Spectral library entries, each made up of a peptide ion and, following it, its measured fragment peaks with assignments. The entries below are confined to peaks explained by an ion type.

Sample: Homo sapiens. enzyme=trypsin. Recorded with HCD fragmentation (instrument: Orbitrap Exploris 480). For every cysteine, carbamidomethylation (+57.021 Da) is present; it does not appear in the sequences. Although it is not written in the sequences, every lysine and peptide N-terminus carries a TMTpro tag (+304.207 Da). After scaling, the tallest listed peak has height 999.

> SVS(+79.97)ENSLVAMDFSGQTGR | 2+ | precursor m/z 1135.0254
  112.087 34 imm R-NH3
  120.081 31 imm F
  158.093 65 y1-NH3
  175.119 128 y1
  232.141 66 y2
  305.215 168 intact tag
  333.189 42 y3
  364.253 60 a1
  392.247 367 b1
  463.320 93 a2
  473.306 54 b2-H2O
  491.317 132 b2
  518.268 120 y5
  560.337 174 b3-H3PO4
  605.301 101 y6
  689.381 102 b4-H3PO4
  734.362 38 y7-H2O
  735.351 74 y7-NH3
  752.369 999 y7
  803.424 113 b5-H3PO4
  850.374 50 y8-NH3
  867.394 135 y8
  890.454 111 b6-H3PO4
  998.440 81 y9
  1003.536 120 b7-H3PO4
  1069.474 222 y10
  1070.477 231 y10+i
  1086.040 115 p-H3PO4^2
  1102.609 152 b8-H3PO4
  1168.546 133 y11
  1169.540 135 y11+i
  1173.643 66 b9-H3PO4
  1281.636 50 y12
  1368.661 66 y13
  1369.657 96 y13+i
  1419.717 53 b11-H3PO4
  1482.702 62 y14
  1611.750 55 y15
  1612.762 89 y15+i
Confidence in the match: near certain, 99%

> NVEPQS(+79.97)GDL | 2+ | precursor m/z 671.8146
  198.124 27 int PQ-CO
  225.028 15 int S(+79.97)G
  226.119 123 int PQ
  247.129 22 y2
  305.215 30 intact tag
  340.054 21 int S(+79.97)GD
  373.172 51 y4-H3PO4
  391.263 30 a1
  393.118 36 int PQS(+79.97)
  419.258 330 b1
  468.113 15 int QS(+79.97)GD
  490.331 152 a2
  501.231 31 y5-H3PO4
  518.326 409 b2
  565.166 138 int PQS(+79.97)GD
  598.284 215 y6-H3PO4
  619.374 197 a3
  629.356 22 b3-H2O
  630.343 36 b3-NH3
  647.369 999 b3
  696.260 60 y6
  744.422 27 b4
  844.487 17 a5
  872.480 36 b5
  941.502 11 b6-H3PO4
  1113.550 12 b8-H3PO4
Confidence in the match: near certain, 99%